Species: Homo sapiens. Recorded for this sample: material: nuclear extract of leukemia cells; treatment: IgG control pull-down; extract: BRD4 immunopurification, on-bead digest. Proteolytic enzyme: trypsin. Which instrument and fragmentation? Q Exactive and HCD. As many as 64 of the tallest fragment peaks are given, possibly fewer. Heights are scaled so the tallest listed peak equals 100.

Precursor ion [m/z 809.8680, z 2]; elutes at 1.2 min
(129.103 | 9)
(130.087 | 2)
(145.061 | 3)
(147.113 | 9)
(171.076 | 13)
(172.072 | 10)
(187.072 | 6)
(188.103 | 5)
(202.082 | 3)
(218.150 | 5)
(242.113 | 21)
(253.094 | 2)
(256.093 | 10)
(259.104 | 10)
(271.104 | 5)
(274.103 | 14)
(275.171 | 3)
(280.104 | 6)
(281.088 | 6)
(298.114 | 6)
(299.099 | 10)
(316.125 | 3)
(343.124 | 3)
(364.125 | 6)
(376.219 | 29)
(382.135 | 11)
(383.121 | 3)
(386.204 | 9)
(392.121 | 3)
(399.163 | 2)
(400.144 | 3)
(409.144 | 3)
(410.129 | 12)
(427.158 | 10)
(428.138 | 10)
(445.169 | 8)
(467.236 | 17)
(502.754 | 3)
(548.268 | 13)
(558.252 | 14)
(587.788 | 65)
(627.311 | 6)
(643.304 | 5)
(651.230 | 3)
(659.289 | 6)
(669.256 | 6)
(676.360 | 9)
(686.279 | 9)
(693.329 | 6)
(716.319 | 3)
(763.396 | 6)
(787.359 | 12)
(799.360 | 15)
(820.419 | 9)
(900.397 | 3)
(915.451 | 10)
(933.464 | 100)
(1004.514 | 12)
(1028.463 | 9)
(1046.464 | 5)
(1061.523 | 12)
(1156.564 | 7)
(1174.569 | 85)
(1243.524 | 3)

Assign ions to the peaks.
129.103 y1-H2O | 130.087 y1-NH3 | 145.061 internal SG | 147.113 y1 | 171.076 internal P[Oxidation]G | 172.072 b2 | 187.072 internal GE | 202.082 internal NS | 218.150 y2 | 242.113 internal P[Oxidation]GA | 256.093 internal SGE-H2O | 259.104 b3 | 274.103 internal SGE | 275.171 y3 | 298.114 b4-H2O | 299.099 b4-NH3 | 316.125 b4 | 376.219 y4 | 386.204 internal P[Oxidation]GSK | 427.158 b5-H2O | 428.138 b5-NH3 | 445.169 b5 | 467.236 y10²⁺ | 502.754 y11²⁺ | 548.268 y6 | 558.252 internal P[Oxidation]GSKGD | 587.788 y13²⁺ | 643.304 y14-H2O²⁺ | 676.360 y7 | 686.279 b8 | 763.396 y8 | 820.419 y9 | 915.451 y10-H2O | 933.464 y10 | 1061.523 y12 | 1156.564 y13-H2O | 1174.569 y13 | 1243.524 b14

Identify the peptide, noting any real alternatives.
  GNSGEP[Oxidation]GAP[Oxidation]GSKGDTGAK | 90%

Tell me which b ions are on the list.
b2, b3, b4, b5, b8 and b14.

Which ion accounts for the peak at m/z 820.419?
The peak at m/z 820.419 is y9: the last 9 residues (GSKGDTGAK), charge 1+.

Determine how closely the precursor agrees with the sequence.
A theoretical m/z of 809.8688 puts the error at -1.0 ppm.